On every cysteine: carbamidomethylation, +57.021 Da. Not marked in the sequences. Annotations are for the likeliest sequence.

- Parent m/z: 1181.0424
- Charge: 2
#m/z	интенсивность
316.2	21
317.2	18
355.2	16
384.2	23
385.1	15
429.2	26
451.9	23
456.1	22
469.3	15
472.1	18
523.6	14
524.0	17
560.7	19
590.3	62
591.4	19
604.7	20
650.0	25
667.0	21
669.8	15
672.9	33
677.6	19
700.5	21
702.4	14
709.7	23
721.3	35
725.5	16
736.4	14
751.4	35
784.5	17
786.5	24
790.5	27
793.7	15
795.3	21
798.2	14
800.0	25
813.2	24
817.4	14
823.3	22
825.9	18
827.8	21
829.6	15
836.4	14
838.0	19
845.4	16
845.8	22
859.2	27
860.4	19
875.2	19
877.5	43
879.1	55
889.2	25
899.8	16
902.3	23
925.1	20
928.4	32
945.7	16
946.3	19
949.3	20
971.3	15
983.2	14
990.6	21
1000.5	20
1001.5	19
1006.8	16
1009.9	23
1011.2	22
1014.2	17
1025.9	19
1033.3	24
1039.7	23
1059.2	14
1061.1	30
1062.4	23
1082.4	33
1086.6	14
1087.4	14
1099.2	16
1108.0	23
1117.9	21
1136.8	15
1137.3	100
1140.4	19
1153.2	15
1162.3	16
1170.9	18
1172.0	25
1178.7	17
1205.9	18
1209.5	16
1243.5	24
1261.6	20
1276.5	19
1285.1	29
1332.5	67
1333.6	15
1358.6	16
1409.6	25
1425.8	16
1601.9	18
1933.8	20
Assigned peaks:
590.3,y5
946.3,y8
1261.6,y11
1332.5,y12
667.0,y12++
316.2,b3
429.2,b4
702.4,y6-NH3
928.4,y8-H2O
1243.5,y11-H2O
813.2,b8-NH3
1082.4,b11-H2O
472.1,a5
1172.0,precursor-H2O++
591.4,y5 13C
1333.6,y12 13C
Shortlist:
  DAEIAESNAQAEADQVEAESKR - probable, 90%
Formula: C94H153N29O42; Precursor error: -1.1 ppm; Bonds covered: 6 of 21; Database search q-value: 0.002; Source protein: Band 7 protein (Tery_0314, Q119N4); Location: 239-260; Measured neutral mass: 2360.070 Da

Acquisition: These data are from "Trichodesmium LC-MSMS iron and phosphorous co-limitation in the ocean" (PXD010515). In terms of species, the sample is from Trichodesmium erythraeum IMS101. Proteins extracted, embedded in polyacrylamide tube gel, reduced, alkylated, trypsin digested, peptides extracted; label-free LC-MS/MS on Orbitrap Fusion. The sample: strain: IMS101. Protein digestion was performed with trypsin. Instrument used: Orbitrap Fusion. Fragments were measured at unit resolution, so match them within 0.5 m/z.